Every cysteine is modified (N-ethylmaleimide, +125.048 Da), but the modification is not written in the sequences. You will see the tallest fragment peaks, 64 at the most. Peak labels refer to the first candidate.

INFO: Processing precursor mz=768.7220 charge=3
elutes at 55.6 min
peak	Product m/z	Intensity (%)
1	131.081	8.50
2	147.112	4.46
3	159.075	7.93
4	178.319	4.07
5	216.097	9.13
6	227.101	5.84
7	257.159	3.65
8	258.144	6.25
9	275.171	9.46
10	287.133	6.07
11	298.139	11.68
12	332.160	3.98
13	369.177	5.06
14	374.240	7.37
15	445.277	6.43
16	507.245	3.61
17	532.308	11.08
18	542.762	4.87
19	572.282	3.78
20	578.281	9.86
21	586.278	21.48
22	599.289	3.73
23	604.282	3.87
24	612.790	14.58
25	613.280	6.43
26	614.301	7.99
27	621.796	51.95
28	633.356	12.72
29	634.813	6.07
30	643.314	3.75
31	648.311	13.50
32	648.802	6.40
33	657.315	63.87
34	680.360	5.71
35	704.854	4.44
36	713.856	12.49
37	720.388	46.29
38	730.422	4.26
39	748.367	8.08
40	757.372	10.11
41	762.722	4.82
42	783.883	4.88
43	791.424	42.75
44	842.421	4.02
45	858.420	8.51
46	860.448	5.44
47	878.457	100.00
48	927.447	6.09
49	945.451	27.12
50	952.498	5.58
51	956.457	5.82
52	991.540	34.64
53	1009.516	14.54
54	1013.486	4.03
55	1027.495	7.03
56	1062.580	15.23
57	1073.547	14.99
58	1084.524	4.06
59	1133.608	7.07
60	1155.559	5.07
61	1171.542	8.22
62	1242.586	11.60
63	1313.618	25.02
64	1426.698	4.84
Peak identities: {"131.081": "a2", "147.112": "y1", "159.075": "b2", "216.097": "b3", "227.101": "internal PE", "257.159": "y2-H2O", "258.144": "y2-NH3", "275.171": "y2", "287.133": "b4", "298.139": "internal PEA", "332.160": "internal PFS", "369.177": "internal PEAA", "374.240": "y3", "445.277": "y4", "532.308": "y5", "586.278": "b12++", "612.790": "b13-H2O++", "613.280": "b13-NH3++", "614.301": "b7", "621.796": "b13++", "633.356": "y6", "648.311": "b14-H2O++", "648.802": "b14-NH3++", "657.315": "b14++", "680.360": "y14++", "704.854": "b15-H2O++", "713.856": "b15++", "720.388": "y7", "748.367": "b16-H2O++", "757.372": "b16++", "762.722": "parent-H2O+++", "783.883": "b17-H2O++", "791.424": "y8", "858.420": "b9", "860.448": "y9-H2O", "878.457": "y9", "927.447": "b10-H2O", "945.451": "b10", "952.498": "y19++", "991.540": "y10", "1009.516": "y20++", "1062.580": "y11", "1073.547": "y22++", "1133.608": "y12", "1171.542": "b12", "1242.586": "b13", "1313.618": "b14", "1426.698": "b15"}
Peptide call: SAGANGRPFSPEAALSASTSAVQK
Est. probability: 99%
PTMs: none | Precursor error: -2.8 ppm | Backbone bonds with an ion: 19 of 23 | Neutral mass: 2303.144 Da | Order taken from the database: S1-A2, G6-R7, P8-F9, P11-E12

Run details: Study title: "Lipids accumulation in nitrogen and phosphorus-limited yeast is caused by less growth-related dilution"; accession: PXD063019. Organisms in this study: Yarrowia lipolytica and Rhodotorula toruloides. Sample conditions: strain: IFO0880; material: cells; method: label-free data-dependent acquisition, Orbitrap Fusion Lumos. The peptides come from proteins digested with trypsin. Precursors were fragmented using HCD.